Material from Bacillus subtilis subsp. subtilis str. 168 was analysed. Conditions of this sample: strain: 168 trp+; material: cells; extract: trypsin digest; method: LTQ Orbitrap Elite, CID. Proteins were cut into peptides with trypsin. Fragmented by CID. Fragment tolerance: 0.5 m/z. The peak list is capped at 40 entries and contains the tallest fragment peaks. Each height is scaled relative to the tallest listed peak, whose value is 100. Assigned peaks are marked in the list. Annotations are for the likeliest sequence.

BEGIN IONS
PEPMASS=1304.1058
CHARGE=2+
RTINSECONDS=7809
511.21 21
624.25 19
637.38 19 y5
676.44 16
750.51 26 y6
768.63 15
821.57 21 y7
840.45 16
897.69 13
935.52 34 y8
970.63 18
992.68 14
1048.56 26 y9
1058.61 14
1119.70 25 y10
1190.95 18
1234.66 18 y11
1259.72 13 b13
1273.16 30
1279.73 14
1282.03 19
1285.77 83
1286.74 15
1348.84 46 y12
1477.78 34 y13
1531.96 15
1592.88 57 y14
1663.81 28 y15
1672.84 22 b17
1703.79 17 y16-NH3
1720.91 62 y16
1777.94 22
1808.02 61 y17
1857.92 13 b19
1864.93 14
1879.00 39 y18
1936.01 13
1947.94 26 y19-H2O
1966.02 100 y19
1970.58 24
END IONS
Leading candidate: (cam)-GAEITISASGADENDALNALEETMK 20%; GAE(cam)ITISASGADENDALNALEETMK 20%
Positional isomers that this scan does not fully resolve.
Observed mass: 2606.197 Da